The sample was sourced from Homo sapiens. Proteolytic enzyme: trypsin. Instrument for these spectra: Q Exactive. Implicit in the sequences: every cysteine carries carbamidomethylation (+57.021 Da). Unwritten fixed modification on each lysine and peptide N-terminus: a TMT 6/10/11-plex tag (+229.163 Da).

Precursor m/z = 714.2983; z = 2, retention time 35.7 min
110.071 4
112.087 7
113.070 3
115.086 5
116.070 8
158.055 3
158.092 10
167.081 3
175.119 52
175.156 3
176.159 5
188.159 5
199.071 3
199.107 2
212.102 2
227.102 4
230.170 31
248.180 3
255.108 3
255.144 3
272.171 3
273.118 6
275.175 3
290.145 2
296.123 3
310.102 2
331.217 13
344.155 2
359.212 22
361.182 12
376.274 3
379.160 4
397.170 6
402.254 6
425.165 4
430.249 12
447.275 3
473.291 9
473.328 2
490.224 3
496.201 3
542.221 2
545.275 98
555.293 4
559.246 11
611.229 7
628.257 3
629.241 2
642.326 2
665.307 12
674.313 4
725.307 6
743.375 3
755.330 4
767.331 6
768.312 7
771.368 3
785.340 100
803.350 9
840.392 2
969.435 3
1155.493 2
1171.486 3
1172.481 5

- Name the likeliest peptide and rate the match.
  1. EADPES[Phospho]EADR, probability 99%

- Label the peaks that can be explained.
  112.087 [R-NH3 immonium] | 158.092 [y1-NH3] | 175.119 [y1] | 199.107 [internal PE-CO] | 227.102 [internal PE] | 230.170 [tag ion] | 273.118 [y2-NH3] | 290.145 [y2] | 331.217 [a1] | 344.155 [y3-NH3] | 359.212 [b1] | 361.182 [y3] | 402.254 [a2] | 430.249 [b2] | 490.224 [y4] | 545.275 [b3] | 559.246 [y5-H3PO4] | 642.326 [b4] | 665.307 [precursor-H3PO4++] | 743.375 [a5] | 771.368 [b5] | 785.340 [y7-H3PO4] | 840.392 [b6-H3PO4] | 969.435 [b7-H3PO4] | 1155.493 [b9-H3PO4]

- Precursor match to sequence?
  Computed m/z 714.2981, giving +0.3 ppm error.